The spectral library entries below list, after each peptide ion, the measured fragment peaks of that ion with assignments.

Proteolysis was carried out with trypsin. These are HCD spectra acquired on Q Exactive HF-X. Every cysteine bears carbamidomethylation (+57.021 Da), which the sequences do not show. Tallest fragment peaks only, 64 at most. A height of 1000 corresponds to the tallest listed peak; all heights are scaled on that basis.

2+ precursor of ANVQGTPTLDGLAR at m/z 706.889
> 101.073 = 52 (imm. Q)
> 110.073 = 53
> 120.083 = 77
> 129.104 = 110
> 136.078 = 169
> 147.115 = 93
> 158.095 = 48 (a2)
> 169.063 = 95 (b2-NH3)
> 171.116 = 42 (internal-GL)
> 175.122 = 103 (y1)
> 186.090 = 1000 (b2)
> 199.111 = 51 (internal-TP)
> 214.121 = 41 (internal-NV)
> 217.066 = 61
> 228.137 = 188 (internal-VQ)
> 240.138 = 129
> 244.170 = 45
> 257.129 = 216
> 257.164 = 58 (a3)
> 262.089 = 176
> 269.129 = 46 (internal-QGT-H2O)
> 285.160 = 340 (b3)
> 287.140 = 44 (internal-QGT)
> 300.930 = 51
> 302.187 = 77
> 328.165 = 122
> 331.203 = 44
> 349.177 = 81
> 375.175 = 94
> 396.191 = 42 (b4-NH3)
> 413.219 = 44 (b4)
> 416.267 = 248 (y4)
> 421.747 = 53 (y8++)
> 442.206 = 45
> 462.262 = 63
> 531.297 = 72 (y5)
> 553.286 = 47 (b6-H2O)
> 554.265 = 100 (b6-NH3)
> 555.293 = 71
> 555.806 = 89 (y11-H2O++)
> 593.309 = 41
> 642.399 = 43
> 644.389 = 57
> 662.355 = 138
> 688.402 = 44
> 697.881 = 55 (prec-H2O++)
> 698.368 = 65 (prec-NH3++)
> 745.430 = 47 (y7)
> 759.410 = 221
> 761.417 = 57
> 842.485 = 914 (y8)
> 844.466 = 46
> 858.479 = 124
> 908.459 = 50
> 943.530 = 130 (y9)
> 973.493 = 49
> 982.545 = 102 (y10-H2O)
> 1000.556 = 644 (y10)
> 1037.496 = 82 (b11-NH3)
> 1085.609 = 50
> 1110.608 = 41 (y11-H2O)
> 1111.596 = 106 (y11-NH3)
> 1128.616 = 243 (y11)
> 1227.683 = 45 (y12)
Estimated confidence: 0.99

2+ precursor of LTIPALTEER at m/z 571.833
> 141.104 = 59 (internal-PA-CO)
> 142.125 = 22
> 152.109 = 10
> 169.100 = 108 (internal-PA)
> 169.135 = 13
> 175.121 = 50 (y1)
> 183.152 = 11 (internal-IP-CO)
> 187.147 = 103 (a2)
> 197.131 = 190 (b2-H2O)
> 211.147 = 11 (internal-IP)
> 215.142 = 181 (b2)
> 282.185 = 36 (internal-IPA)
> 282.222 = 14
> 300.927 = 21
> 304.165 = 64 (y2)
> 310.217 = 126 (b3-H2O)
> 365.223 = 10
> 399.216 = 20 (y7-H2O++)
> 408.222 = 420 (y7++)
> 433.209 = 22 (y3)
> 464.765 = 34 (y8++)
> 534.259 = 81 (y4)
> 647.345 = 143 (y5)
> 718.383 = 137 (y6)
> 797.432 = 13 (y7-H2O)
> 798.410 = 22 (y7-NH3)
> 815.437 = 1000 (y7)
> 928.523 = 76 (y8)
> 1029.576 = 24 (y9)
Estimated confidence: 0.99

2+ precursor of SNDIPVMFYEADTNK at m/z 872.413
> 110.072 = 17
> 120.083 = 59 (imm. F)
> 129.104 = 42 (y1-H2O)
> 130.088 = 21 (y1-NH3)
> 136.077 = 27 (imm. Y)
> 146.064 = 21
> 147.115 = 44 (y1)
> 169.136 = 64 (internal-PV-CO)
> 175.122 = 20
> 185.058 = 18 (b2-NH3)
> 187.147 = 24
> 197.131 = 80 (internal-PV)
> 199.183 = 21
> 201.126 = 54
> 202.085 = 164 (b2)
> 204.137 = 34
> 215.142 = 27
> 217.085 = 23 (internal-DT)
> 230.080 = 29 (internal-ND)
> 233.168 = 101
> 245.129 = 27
> 261.162 = 80 (y2)
> 299.102 = 24 (b3-H2O)
> 300.087 = 93 (b3-NH3)
> 300.934 = 31
> 317.114 = 1000 (b3)
> 328.172 = 43 (internal-PVM)
> 346.129 = 15
> 362.210 = 32 (y3)
> 367.167 = 23
> 384.196 = 25
> 385.177 = 52
> 390.209 = 16
> 402.205 = 122 (a4)
> 430.200 = 64 (b4)
> 475.244 = 27 (internal-PVMF)
> 477.236 = 31 (y4)
> 548.275 = 53 (y5)
> 657.815 = 37 (y11++)
> 676.853 = 35
> 677.331 = 65
> 684.896 = 22
> 755.355 = 19
> 756.365 = 23
> 766.445 = 20
> 767.355 = 26 (internal-PVMFYE)
> 828.485 = 19
> 838.404 = 22
> 840.383 = 68 (y7)
> 868.459 = 18
> 869.456 = 30
> 929.533 = 16
> 953.425 = 40
> 977.514 = 24
> 987.452 = 77 (y8)
> 1039.574 = 19
> 1118.496 = 88 (y9)
> 1130.579 = 18
> 1217.567 = 27 (y10)
> 1296.612 = 23 (y11-H2O)
> 1297.603 = 25 (y11-NH3)
> 1314.622 = 487 (y11)
> 1352.692 = 31
> 1353.691 = 51
Estimated confidence: 0.99